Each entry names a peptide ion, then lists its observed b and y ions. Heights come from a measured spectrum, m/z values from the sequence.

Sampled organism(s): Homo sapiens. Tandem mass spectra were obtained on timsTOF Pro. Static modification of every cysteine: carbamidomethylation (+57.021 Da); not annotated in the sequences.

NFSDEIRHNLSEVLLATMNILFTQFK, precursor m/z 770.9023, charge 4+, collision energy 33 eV
422.240	65	y3
523.287	38	y4
670.356	30	y5
783.440	65	y6
827.913	5	b14(2+)
896.524	100	y7
919.973	49	b16(2+)
970.497	41	b17(2+)
1010.567	33	y8
1093.039	52	b19(2+)
1113.507	47	b9

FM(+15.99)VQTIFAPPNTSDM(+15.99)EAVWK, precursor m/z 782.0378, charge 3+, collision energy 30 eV
295.111	87	b2
333.192	91	y2
394.180	65	b3
432.261	55	y3
503.298	59	y4
522.238	55	b4
541.745	89	y9(2+)
623.286	37	b5
632.340	28	y5
647.293	63	y11(2+)
695.819	100	y12(2+)
731.338	74	y13(2+)
736.370	75	b6
779.376	40	y6
804.872	50	y14(2+)
883.438	19	b7
894.403	23	y7
954.475	85	b8
975.967	54	y17(2+)
981.435	42	y8
1082.482	41	y9
1293.578	70	y11
1390.631	43	y12

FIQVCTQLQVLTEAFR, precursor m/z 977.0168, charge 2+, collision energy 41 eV
261.160	51	b2
322.187	65	y2
389.218	100	b3
393.224	44	y3
488.287	65	b4
623.315	61	y5
736.399	38	y6
749.365	86	b6
835.467	68	y7
963.526	49	y8
990.508	33	b8
1076.610	28	y9
1305.716	44	y11
1465.747	42	y12

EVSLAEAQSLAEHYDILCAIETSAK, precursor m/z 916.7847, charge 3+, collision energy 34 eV
305.182	41	y3
316.150	30	b3
406.230	73	y4
429.234	60	b4
496.758	100	y9(2+)
500.271	61	b5
535.272	46	y5
629.314	18	b6
648.356	24	y6
683.336	13	b13(2+)
700.351	16	b7
719.393	50	y7
828.410	52	b8
860.914	47	y15(2+)
878.923	82	b16(2+)
879.424	54	y8
915.442	25	b9
917.456	73	y16(2+)
960.972	43	y17(2+)
992.508	11	y9
1025.001	63	y18(2+)
1028.526	24	b10
1060.520	68	y19(2+)
1125.041	22	y20(2+)
1160.560	50	y21(2+)
1217.102	32	y22(2+)
1260.618	30	y23(2+)

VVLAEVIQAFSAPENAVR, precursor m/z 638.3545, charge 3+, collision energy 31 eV
274.187	25	y2
312.228	61	b3
343.185	75	y6(2+)
345.224	14	y3
378.704	40	y7(2+)
383.265	21	b4
459.267	29	y4
512.308	12	b5
588.310	39	y5
595.302	28	y11(2+)
611.376	35	b6
685.363	100	y6
724.460	24	b7
756.400	43	y7
765.899	28	y14(2+)
843.432	52	y8
852.519	38	b8
923.556	58	b9
990.500	43	y9
1061.537	17	y10
1189.596	28	y11

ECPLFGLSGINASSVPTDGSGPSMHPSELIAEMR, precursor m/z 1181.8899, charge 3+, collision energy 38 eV
821.390	85	y15(2+)
849.901	61	y16(2+)
861.450	100	y7
1178.549	60	y23(2+)
1182.594	78	y10

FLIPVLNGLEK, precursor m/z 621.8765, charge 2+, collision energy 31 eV
261.160	77	b2
374.244	24	b3
446.261	16	y4
560.304	78	y5
673.388	58	y6
772.456	30	y7
869.509	100	y8
982.593	18	y9
1095.677	14	y10

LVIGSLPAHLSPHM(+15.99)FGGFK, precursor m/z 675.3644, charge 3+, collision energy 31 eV
213.160	31	b2
294.181	16	y2
326.244	14	b3
568.781	46	y10(2+)
637.311	19	y11(2+)
672.830	24	y12(2+)
721.356	15	y13(2+)
837.445	24	b16(2+)
849.925	16	y16(2+)
865.956	17	b17(2+)
906.467	100	y17(2+)
939.490	22	b18(2+)
956.001	14	y18(2+)
1136.556	10	y10

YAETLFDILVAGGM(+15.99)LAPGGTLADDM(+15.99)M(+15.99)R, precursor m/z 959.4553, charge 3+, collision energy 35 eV
364.150	30	b3
578.282	21	b5
584.217	18	y4
598.258	100	y11(2+)
633.776	54	y12(2+)
699.244	23	y5
770.281	46	y6
792.347	30	y15(2+)
820.857	38	y16(2+)
840.377	26	b7
856.376	26	y17(2+)
953.461	32	b8
1041.434	22	y9
1066.546	13	b9
1195.508	12	y11
1206.584	21	y23(2+)
1610.813	8	b15

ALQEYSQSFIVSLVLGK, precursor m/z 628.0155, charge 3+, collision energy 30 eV
442.230	100	b4
529.371	65	y5
715.471	60	y7
828.555	50	y8
907.416	49	b8
975.624	54	y9
1062.656	37	y10

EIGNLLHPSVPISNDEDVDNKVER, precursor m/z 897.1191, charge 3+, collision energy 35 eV
380.701	80	y6(2+)
527.282	57	b5
552.270	67	y9(2+)
609.784	56	y10(2+)
640.366	45	b6
710.321	100	y12(2+)
760.395	49	y6
777.425	33	b7
815.389	49	y14(2+)
859.463	47	y7
908.440	39	y16(2+)
956.966	52	y17(2+)
961.510	39	b9
974.490	12	y8
1022.995	36	b19(2+)
1025.495	97	y18(2+)
1060.579	27	b10
1103.533	41	y9

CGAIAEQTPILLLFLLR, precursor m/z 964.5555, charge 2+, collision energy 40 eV
288.203	100	y2
289.096	65	b3
401.287	75	y3
402.181	66	b4
473.218	48	b5
548.355	50	y4
602.260	57	b6
661.440	55	y5
730.319	64	b7
774.524	27	y6
831.367	35	b8
928.419	23	b9
1097.745	44	y9
1154.587	43	b11
1198.792	40	y10

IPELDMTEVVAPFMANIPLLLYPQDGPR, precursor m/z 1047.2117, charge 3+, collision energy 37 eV
329.193	46	y3
832.395	48	y7
945.479	68	y8
1028.497	39	b9
1058.563	63	y9
1268.700	100	y11

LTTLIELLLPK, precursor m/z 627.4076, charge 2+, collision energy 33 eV
215.139	45	b2
244.166	47	y2
316.187	41	b3
357.250	43	y3
429.271	63	b4
470.334	38	y4
542.355	44	b5
583.418	34	y5
671.397	30	b6
712.460	49	y6
784.482	20	b7
825.544	100	y7
938.628	33	y8
1039.676	52	y9
1140.724	19	y10